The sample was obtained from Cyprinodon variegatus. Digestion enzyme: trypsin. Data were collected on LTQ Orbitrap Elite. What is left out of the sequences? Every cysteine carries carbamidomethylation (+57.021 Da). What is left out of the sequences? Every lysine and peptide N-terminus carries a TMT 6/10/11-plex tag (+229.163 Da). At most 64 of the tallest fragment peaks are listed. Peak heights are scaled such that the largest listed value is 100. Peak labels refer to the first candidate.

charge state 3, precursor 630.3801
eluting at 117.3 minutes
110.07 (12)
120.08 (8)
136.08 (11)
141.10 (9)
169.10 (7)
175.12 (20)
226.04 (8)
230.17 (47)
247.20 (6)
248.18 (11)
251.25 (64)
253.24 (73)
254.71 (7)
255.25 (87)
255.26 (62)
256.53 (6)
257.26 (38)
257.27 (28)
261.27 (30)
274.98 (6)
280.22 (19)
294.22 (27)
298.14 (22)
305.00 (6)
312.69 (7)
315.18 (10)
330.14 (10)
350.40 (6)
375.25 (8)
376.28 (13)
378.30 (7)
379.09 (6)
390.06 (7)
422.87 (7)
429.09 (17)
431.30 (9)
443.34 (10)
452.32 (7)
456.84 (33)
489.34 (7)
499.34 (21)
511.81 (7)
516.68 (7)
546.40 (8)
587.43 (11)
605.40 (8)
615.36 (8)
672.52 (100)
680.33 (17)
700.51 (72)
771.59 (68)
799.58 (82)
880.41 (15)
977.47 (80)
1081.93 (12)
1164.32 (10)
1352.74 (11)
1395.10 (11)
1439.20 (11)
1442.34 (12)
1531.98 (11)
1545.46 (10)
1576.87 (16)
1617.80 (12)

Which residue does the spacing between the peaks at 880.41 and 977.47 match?
The residue mass of proline (P) is 97.05, which matches the gap of 97.06.

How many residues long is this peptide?
Length: 13 residues.

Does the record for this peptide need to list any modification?
None to report.

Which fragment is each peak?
[(136.08, "Imm-Y"), (175.12, "y1"), (230.17, "whole tag"), (294.22, "b1(2+)"), (298.14, "internal-PAE"), (330.14, "y3-NH3"), (456.84, "b4(2+)"), (587.43, "b1"), (605.40, "b7(2+)"), (672.52, "a2"), (680.33, "y6"), (700.51, "b2"), (771.59, "a3"), (799.58, "b3"), (880.41, "y8"), (977.47, "y9")]

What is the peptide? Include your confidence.
KLVIPAELGYGDR - confident

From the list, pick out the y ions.
y1, y6, y8 and y9.